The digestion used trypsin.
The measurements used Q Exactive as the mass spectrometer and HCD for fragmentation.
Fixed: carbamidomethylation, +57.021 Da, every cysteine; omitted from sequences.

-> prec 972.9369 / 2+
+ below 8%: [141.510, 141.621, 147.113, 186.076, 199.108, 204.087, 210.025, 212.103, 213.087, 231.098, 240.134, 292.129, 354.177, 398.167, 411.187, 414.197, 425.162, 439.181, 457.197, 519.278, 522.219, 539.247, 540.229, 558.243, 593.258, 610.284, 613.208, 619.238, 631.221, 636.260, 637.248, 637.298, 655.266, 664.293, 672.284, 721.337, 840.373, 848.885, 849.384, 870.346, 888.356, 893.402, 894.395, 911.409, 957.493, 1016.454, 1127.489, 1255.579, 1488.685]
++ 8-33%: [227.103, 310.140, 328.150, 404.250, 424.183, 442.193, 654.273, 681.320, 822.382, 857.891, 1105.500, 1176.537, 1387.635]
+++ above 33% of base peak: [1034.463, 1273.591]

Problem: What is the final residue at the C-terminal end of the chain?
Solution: Residue: lysine (K).

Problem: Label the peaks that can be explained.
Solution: y1 147.11, internal TP 199.11, internal NP 212.10, b2-H2O 213.09, internal PE 227.10, b2 231.10, internal PAA 240.13, b3-H2O 310.14, b3 328.15, internal NPAA 354.18, y4 404.25, b4-H2O 439.18, internal PETN 442.19, b4 457.20, y5 519.28, internal PETNP 539.25, b5-H2O 540.23, b5 558.24, internal PETNPA 610.28, internal PDTSDD 631.22, y13++ 637.30, b6-H2O 654.27, b6 672.28, y7 721.34, y8 822.38, b8 840.37, y17-H2O++ 848.89, y17-NH3++ 849.38, y17++ 857.89, b9-H2O 893.40, b9 911.41, y10-H2O 1016.45, y10 1034.46, y11 1105.50, y12 1176.54, y13-H2O 1255.58, y13 1273.59, y14 1387.64, y15 1488.69

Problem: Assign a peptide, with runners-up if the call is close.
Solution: ETPETNPAAPDTSDDTGVK
Estimated confidence: near certain